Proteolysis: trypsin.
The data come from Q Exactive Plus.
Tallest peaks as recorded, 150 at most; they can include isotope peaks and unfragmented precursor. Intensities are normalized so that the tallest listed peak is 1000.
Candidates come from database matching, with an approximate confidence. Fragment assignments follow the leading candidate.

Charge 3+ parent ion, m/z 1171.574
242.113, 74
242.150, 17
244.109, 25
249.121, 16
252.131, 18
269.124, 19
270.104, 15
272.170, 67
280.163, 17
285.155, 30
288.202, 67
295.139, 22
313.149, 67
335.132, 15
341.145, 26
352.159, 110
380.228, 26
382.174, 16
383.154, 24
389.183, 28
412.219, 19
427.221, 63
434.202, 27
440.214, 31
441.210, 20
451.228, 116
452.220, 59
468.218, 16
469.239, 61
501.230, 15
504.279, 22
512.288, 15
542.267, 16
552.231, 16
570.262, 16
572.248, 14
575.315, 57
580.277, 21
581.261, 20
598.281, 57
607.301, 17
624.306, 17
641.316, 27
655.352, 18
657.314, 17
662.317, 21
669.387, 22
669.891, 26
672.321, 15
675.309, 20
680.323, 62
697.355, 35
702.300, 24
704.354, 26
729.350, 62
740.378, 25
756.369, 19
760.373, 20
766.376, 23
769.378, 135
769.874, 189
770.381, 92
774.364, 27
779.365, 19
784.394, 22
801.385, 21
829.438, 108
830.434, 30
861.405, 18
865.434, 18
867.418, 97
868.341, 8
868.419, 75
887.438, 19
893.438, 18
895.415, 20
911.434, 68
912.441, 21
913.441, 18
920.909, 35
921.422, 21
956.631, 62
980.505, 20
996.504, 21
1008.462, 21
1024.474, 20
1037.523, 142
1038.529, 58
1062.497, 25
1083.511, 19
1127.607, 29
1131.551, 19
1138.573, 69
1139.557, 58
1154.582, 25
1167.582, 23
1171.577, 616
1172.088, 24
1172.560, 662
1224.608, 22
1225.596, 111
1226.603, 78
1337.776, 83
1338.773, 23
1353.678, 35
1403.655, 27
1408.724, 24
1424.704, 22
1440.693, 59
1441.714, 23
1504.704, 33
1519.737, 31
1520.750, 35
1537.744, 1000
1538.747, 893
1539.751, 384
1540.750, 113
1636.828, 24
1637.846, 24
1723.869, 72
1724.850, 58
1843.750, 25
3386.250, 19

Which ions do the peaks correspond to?
y2+ +LR 288.202
y4+ +SE 504.279
y5+ +A 575.315
y6+ +E 704.354
y7+ +Y 867.418
y8+ +I 980.505
y9+ +G 1037.523
y10+ +T 1138.573
y11+ +S 1225.596
y13+ +GA 1353.678
y14+ +S 1440.693
y15+ +P 1537.744
y15++ 769.378
y16+ +V 1636.828
y17+ +S 1723.869
b3+ +GNP 269.124
b5+ +TV 469.239
b6+ +E 598.281
b7+ +V 697.355
b9+ +DV 911.434
y15-H2O+ 1519.737
y15-H2O++ 760.373
b4-H2O+ 352.159
b5-H2O+ 451.228
b5-NH3+ 452.220
b6-H2O+ 580.277
b6-NH3+ 581.261
b7-NH3+ 680.323
b9-H2O+ 893.438
precursor+++ 1171.577
int PSG 242.113
int TF 249.121
int NPT-H2O 295.139
int NPT 313.149
int NPTV 412.219
int PTVE 427.221
int QGTF 434.202
int PSGAST 501.230
int PTVEVD 641.316
y15++ M+1 769.874
y15++ M+2 770.381
y7+ M+1 868.419
b9+ M+1 912.441
b9+ M+2 913.441
y9+ M+1 1038.529
y11+ M+1 1226.603
y15-H2O+ M+1 1520.750
y15+ M+1 1538.747
y15+ M+2 1539.751
y15+ M+3 1540.750

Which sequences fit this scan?
GNPTVEVDVTTAQGTFTASVPSGASTGIYEASELR
ID confidence: very strong

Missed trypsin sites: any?
Missed sites: 0.

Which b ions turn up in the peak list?
b3, b5, b6, b7 and b9.